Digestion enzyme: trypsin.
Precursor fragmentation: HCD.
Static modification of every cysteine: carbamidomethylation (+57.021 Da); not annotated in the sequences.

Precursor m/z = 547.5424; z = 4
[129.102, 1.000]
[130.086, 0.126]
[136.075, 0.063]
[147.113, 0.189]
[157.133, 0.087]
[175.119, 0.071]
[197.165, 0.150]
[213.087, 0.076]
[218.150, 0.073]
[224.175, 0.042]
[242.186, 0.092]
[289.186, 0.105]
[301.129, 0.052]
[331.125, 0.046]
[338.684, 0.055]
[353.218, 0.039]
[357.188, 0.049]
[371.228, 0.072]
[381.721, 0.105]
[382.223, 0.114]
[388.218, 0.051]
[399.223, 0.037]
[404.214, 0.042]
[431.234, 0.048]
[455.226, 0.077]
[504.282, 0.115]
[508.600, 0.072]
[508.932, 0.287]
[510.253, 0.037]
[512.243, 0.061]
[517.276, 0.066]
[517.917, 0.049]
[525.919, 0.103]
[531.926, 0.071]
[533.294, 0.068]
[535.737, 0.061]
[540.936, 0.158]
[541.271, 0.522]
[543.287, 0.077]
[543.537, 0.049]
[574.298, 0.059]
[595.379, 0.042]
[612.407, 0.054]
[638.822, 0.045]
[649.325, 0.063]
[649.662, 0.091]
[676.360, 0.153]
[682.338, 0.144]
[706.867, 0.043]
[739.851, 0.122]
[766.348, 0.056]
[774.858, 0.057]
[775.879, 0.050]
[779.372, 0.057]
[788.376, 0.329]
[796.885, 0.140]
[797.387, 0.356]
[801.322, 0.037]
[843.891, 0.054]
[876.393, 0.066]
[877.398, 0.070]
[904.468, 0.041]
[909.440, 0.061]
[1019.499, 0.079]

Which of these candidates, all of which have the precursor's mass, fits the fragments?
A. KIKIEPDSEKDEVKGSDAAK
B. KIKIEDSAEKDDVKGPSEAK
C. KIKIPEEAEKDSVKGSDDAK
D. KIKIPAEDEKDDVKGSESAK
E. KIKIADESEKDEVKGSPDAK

A, KIKIEPDSEKDEVKGSDAAK. Matched ions (b and y): 22 for A, 8 for B, 6 for C, 5 for D and 5 for E.

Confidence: 99%
What each peak is: y1-18 (129.102) | y15^2 (788.376) | y1 (147.113) | y7 (676.360) | y13^2 (682.338) | y1-17 (130.086) | y14^2 (739.851) | y3 (289.186) | y15^3 (525.919) | b2 (242.186) | y18^3 isotope (649.662) | y10 (1019.499) | precursor-17^4 (543.287) | y13^3 (455.226) | y2 (218.150) | internal-KIE (371.228) | y18^3 (649.325) | y17^2 (909.440) | y11^2 (574.298) | y15-18^2 (779.372) | y7^2 (338.684) | b5 (612.407) | y16-18^2 (843.891) | y8^2 (388.218) | precursor-17^4 isotope (543.537) | internal-GSDA (331.125) | y12^2 (638.822) | b12^2 (706.867) | b2-18 (224.175) | y4 (404.214) | b5-17 (595.379) | y9 (904.468) | internal-KIE-18 (353.218) | y10^2 (510.253)